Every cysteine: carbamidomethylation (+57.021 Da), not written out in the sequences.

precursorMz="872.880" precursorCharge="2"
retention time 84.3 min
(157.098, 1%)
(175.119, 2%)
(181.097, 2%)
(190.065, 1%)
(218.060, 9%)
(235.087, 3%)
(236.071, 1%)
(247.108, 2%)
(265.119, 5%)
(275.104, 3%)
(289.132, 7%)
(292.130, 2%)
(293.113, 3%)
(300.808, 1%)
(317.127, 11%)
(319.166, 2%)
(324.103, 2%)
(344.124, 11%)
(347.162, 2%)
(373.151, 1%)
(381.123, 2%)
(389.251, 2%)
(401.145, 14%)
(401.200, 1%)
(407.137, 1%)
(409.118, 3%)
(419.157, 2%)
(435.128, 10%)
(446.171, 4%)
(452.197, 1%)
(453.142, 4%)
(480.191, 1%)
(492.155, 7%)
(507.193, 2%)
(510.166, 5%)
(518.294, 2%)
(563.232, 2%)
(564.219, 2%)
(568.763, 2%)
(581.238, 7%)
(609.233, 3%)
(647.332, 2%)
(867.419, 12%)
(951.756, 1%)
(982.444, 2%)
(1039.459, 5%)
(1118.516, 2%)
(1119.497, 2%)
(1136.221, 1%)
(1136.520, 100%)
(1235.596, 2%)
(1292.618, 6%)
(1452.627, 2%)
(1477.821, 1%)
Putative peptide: EYCGVPGDGYEELTR
Est. probability: 0.99
Competing matches: none close
Mods: only the fixed ones | Molecular formula: C74H109N19O28S | Calculated monoisotopic mass: 1743.7410 Da | Explained intensity: 75% | Bonds covered: 11 of 14 | Protein match: Protein AMBP (Ambp, Q64240) | Position in protein: 334-348 | Protein's organism: Rattus norvegicus | Measured neutral mass: 1743.745 Da | Stretches of unproven order: E1-Y2, G9-Y10, L13-T14
Fragment assignments:
157.10 → int. GV
175.12 → y1+
190.07 → int. CG-CO
218.06 → int. CG
265.12 → a2+
275.10 → b2-H2O+
293.11 → b2+
317.13 → int. CGV
324.10 → int. YC
381.12 → int. YCG
389.25 → y3+
435.13 → b3-H2O+
453.14 → b3+
480.19 → int. YCGV
492.16 → b4-H2O+
510.17 → b4+
518.29 → y4+
568.76 → y10++
581.24 → a5+
609.23 → b5+
647.33 → y5+
867.42 → y7+
982.44 → y8+
1039.46 → y9+
1118.52 → y10-H2O+
1119.50 → y10-NH3+
1136.52 → y10+
1235.60 → y11+
1292.62 → y12+
1452.63 → y13+

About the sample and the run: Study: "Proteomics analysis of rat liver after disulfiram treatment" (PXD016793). In terms of species, the sample is from Rattus norvegicus. The sample: strain: Sprague-Dawley; material: liver; treatment: disulfiram; dose: 100 mg/kg body weight; medium: standard diet; time: 12 weeks. The enzyme used for digestion was trypsin. For these measurements the instrument was Q Exactive and fragmentation was done by HCD.